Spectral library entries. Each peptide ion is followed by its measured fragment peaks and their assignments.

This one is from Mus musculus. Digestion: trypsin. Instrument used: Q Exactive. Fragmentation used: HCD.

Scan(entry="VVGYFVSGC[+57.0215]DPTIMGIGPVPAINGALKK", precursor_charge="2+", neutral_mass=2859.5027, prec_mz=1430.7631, peakList={197.452: 4, 199.146: (4, "b2"), 275.208: (4, "y2"), 323.138: 4, 368.159: (6, "int. GYF"), 391.234: (6, "a4"), 419.228: (7, "b4"), 463.074: 4, 467.231: (18, "int. VGYF"), 516.358: (13, "y5"), 519.193: 4, 519.661: 4, 538.302: (7, "a5"), 566.300: (26, "b5"), 630.395: (16, "y6"), 635.323: 13, 653.332: 4, 665.366: (22, "b6"), 705.426: 4, 734.388: (6, "b7-H2O"), 743.477: (16, "y7"), 765.464: 8, 814.529: (4, "y8"), 886.346: 4, 889.026: (7, "y18 2+"), 911.569: (88, "y9"), 1009.032: 5, 1064.202: 4, 1084.473: (39, "b10"), 1086.500: 4, 1098.578: (14, "y22 2+"), 1107.692: (19, "y11"), 1148.108: (5, "y23 2+"), 1148.612: 15, 1164.712: (100, "y12"), 1221.659: (6, "y24 2+"), 1264.587: (5, "b12-H2O"), 1277.812: (6, "y13"), 1331.692: (6, "y26 2+"), 1332.188: (15, "y26 2+ isotope"), 1334.825: (50, "y14"), 1377.647: (6, "b13-H2O"), 1395.648: (15, "b13"), 1422.245: (13, "prec-NH3 2+"), 1465.869: (47, "y15"), 1526.704: (14, "b14"), 1583.738: (6, "b15"), 1696.801: (19, "b16"), 1777.046: (87, "y18"), 1892.068: (8, "y19"), 1893.094: 5, 1928.963: 5, 1949.944: (15, "b19"), 2109.108: (17, "y21"), 2196.165: (21, "y22"), 2295.239: (8, "y23")})
ID confidence: high

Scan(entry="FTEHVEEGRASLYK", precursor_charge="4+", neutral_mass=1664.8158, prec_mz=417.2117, peakList={120.081: (100, "immonium F"), 129.103: (20, "y1-H2O"), 130.087: (16, "y1-NH3"), 134.994: 3, 136.076: (22, "immonium Y"), 140.071: 3, 143.118: 4, 147.113: (23, "y1"), 157.134: 11, 159.092: 5, 165.103: 7, 166.050: 3, 166.966: 4, 167.082: 3, 171.113: 3, 175.119: 5, 176.107: 7, 183.077: 8, 187.108: 3, 200.103: 8, 201.124: (4, "int. SL"), 202.108: 4, 203.103: (6, "int. TE-CO"), 209.140: (4, "int. HV-CO"), 221.105: 3, 221.129: (4, "a2"), 231.098: (3, "int. TE"), 237.135: (3, "int. HV"), 246.156: 10, 246.182: 6, 249.099: 7, 259.109: 3, 276.134: 8, 281.987: 6, 282.995: 4, 288.204: 13, 310.177: (4, "y2"), 333.193: 6, 368.155: (6, "int. TEH"), 371.697: 3, 397.730: (7, "y7 2+"), 404.232: 6, 430.228: (18, "y11 3+"), 460.252: 4, 462.251: (4, "y8 2+"), 467.236: 8, 486.233: 3, 490.251: 4, 506.925: (13, "y13 3+"), 519.258: 6, 526.773: (11, "y9 2+"), 531.325: 5, 548.759: 4, 559.322: 17, 571.783: 3, 576.308: (14, "y10 2+"), 596.291: 5, 632.341: 18, 644.837: (14, "y11 2+"), 648.297: 12, 670.352: 3, 730.320: 3, 743.373: 7, 1052.540: (3, "y9")})
ID confidence: high

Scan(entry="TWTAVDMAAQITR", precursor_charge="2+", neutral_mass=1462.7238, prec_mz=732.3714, peakList={110.070: 5, 111.612: 4, 119.506: 4, 120.080: 8, 129.065: 17, 129.103: 16, 130.065: 13, 130.085: 3, 130.733: 8, 130.845: 3, 132.081: 13, 136.076: 6, 145.098: (4, "int. TA-CO"), 147.113: 5, 159.092: (8, "immonium W"), 173.093: (10, "int. TA"), 173.127: 3, 175.119: (10, "y1"), 183.150: 6, 187.087: 22, 187.145: (17, "int. IT-CO"), 194.031: 4, 209.972: 4, 211.145: 6, 215.139: (21, "int. IT"), 243.114: 3, 244.167: 4, 254.114: 3, 260.140: (68, "a2"), 270.126: (4, "b2-H2O"), 272.123: 6, 272.159: (3, "int. TAV"), 276.168: (11, "y2"), 288.135: (74, "b2"), 355.199: 4, 371.172: (17, "b3-H2O"), 387.188: (5, "int. TAVD"), 389.181: (15, "b3"), 389.249: (8, "y3"), 398.180: 3, 414.213: 3, 424.202: 3, 442.209: (26, "b4-H2O"), 460.219: (9, "b4"), 517.312: (10, "y4"), 531.296: (4, "a5"), 541.279: (8, "b5-H2O"), 559.292: (5, "b5"), 568.763: 14, 579.801: (8, "y11-H2O 2+"), 588.349: (22, "y5"), 625.306: 4, 659.386: (30, "y6"), 683.381: 3, 723.364: (7, "prec-H2O 2+"), 726.363: 3, 790.426: (40, "y7"), 813.291: 5, 905.453: (100, "y8"), 926.379: 6, 1004.522: (57, "y9"), 1075.559: (52, "y10"), 1136.518: 23, 1176.607: (100, "y11")})
ID confidence: high

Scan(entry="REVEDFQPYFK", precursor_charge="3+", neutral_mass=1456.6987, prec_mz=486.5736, peakList={101.072: (10, "immonium Q"), 102.056: (8, "immonium E"), 103.055: 6, 110.072: 16, 120.081: (100, "immonium F"), 129.066: 5, 129.103: (25, "y1-H2O"), 130.087: (12, "y1-NH3"), 136.076: (11, "immonium Y"), 147.113: (17, "y1"), 165.103: 3, 166.087: 7, 173.129: 3, 189.087: 4, 201.124: 6, 217.082: 5, 233.129: (11, "int. PY-CO"), 235.110: 4, 248.161: 5, 258.145: 7, 261.124: (15, "int. PY"), 268.130: 8, 275.173: 3, 276.138: 5, 276.169: (4, "y2-H2O"), 277.653: (7, "y4 2+"), 283.144: 3, 286.148: 5, 290.163: 4, 294.182: (25, "y2"), 308.172: 16, 381.215: 7, 385.220: (11, "b3"), 408.192: (6, "int. PYF"), 422.241: 3, 457.248: (8, "y3"), 488.260: 5, 503.283: 3, 506.274: 7, 509.273: 11, 514.264: (10, "b4"), 548.276: 7, 554.298: (43, "y4"), 557.288: 8, 588.326: 4, 591.364: 4, 601.347: 12, 611.278: (4, "b5-H2O"), 619.358: 17, 620.370: 5, 629.290: (66, "b5"), 638.316: 5, 639.328: 5, 650.352: 3, 665.331: (11, "y5-NH3"), 678.353: 3, 708.331: 8, 725.348: 28, 732.437: 3, 776.360: (16, "b6"), 793.385: 4, 807.406: 3, 838.431: 4, 904.421: (4, "b7")})
ID confidence: high